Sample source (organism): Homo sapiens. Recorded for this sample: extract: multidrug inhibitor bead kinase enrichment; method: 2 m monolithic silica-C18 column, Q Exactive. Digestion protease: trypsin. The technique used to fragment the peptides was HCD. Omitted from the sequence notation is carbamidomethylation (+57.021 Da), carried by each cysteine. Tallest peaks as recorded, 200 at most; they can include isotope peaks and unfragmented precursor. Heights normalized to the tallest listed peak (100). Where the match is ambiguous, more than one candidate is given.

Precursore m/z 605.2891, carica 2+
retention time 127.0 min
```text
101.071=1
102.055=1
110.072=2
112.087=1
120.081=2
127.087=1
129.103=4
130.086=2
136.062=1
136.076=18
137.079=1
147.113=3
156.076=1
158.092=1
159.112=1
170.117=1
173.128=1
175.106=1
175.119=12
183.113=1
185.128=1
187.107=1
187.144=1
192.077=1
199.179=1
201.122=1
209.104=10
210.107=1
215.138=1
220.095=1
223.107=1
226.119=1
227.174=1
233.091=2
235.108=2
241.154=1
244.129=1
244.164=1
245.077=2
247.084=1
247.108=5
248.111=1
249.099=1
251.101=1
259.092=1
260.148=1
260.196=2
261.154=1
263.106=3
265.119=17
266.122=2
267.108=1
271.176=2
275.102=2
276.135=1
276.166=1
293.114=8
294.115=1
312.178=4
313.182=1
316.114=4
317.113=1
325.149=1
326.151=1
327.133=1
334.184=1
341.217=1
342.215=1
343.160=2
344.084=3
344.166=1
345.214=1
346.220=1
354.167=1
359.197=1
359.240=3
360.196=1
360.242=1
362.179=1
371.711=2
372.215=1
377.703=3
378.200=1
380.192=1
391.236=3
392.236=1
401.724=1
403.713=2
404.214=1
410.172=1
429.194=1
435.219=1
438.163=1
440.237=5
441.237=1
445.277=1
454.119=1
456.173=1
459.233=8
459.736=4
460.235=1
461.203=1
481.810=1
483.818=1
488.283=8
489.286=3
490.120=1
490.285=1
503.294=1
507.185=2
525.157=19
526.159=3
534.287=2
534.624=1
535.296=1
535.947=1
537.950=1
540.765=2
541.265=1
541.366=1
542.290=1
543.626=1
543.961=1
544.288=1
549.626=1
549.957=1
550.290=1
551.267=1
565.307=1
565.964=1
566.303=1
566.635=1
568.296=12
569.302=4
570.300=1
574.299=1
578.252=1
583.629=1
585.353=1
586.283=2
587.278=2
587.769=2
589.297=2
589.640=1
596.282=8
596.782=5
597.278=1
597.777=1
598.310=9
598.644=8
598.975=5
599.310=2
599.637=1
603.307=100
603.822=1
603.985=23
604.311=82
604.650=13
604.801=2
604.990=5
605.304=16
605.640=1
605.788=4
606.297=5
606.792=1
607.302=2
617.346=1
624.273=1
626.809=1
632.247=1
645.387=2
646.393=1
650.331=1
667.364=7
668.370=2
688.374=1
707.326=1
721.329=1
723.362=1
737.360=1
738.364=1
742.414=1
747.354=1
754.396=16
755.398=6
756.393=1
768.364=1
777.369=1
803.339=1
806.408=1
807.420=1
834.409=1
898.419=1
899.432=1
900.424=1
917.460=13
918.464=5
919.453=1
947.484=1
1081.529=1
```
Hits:
#1 EYYSVQQHR (0.99)
Mass error: +5.1 ppm
Bond coverage: 8 of 8
Observed mass: 1208.564 Da
Order not fixed by the main ion series: none
Peak identities:
- 101.071: Imm-Q
- 102.055: a1
- 110.072: Imm-H
- 112.087: Imm-R-NH3
- 136.076: Imm-Y
- 137.079: Imm-Y M+1
- 158.092: y1-NH3
- 175.119: y1
- 265.119: a2
- 266.122: a2 M+1
- 275.102: b2-H2O
- 276.135: y4-NH3^2
- 293.114: b2
- 294.115: b2 M+1
- 312.178: y2
- 313.182: y2 M+1
- 334.184: y5^2
- 377.703: y6^2
- 438.163: b3-H2O
- 440.237: y3
- 441.237: y3 M+1
- 456.173: b3
- 459.233: y7^2
- 459.736: y7^2 M+1
- 460.235: y7^2 M+2
- 540.765: y8^2
- 541.265: y8^2 M+1
- 551.267: y4-NH3
- 568.296: y4
- 569.302: y4 M+1
- 596.282: parent-H2O^2
- 596.782: parent-H2O^2 M+1
- 624.273: b5-H2O
- 650.331: y5-NH3
- 667.364: y5
- 668.370: y5 M+1
- 754.396: y6
- 755.398: y6 M+1
- 917.460: y7
- 918.464: y7 M+1